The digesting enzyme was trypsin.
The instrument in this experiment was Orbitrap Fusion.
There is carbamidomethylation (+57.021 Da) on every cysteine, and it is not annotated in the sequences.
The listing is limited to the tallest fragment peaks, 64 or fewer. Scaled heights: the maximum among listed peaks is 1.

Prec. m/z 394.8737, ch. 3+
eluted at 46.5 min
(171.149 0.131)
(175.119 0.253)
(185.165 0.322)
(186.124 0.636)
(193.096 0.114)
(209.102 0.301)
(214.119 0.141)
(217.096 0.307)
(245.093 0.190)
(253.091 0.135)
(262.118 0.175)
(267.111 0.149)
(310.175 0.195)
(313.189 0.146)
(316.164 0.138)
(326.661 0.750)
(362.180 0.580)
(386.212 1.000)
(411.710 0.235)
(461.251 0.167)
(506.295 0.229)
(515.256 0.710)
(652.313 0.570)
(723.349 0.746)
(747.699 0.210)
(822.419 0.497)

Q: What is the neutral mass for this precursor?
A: Evaluating 3 × (m/z − 1.00728) gives 1181.599 Da.

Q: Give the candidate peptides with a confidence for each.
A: FNVLGYQWR
How sure: secure

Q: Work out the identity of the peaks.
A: 175.119 y1, 652.313 y4, 326.661 y4^2+, 411.710 y6^2+, 461.251 y7^2+, 262.118 b2, 822.419 b7, 245.093 b2-NH3

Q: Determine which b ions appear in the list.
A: b2 and b7.

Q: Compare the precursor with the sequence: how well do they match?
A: +0.9 ppm, based on a calculated m/z of 394.8733.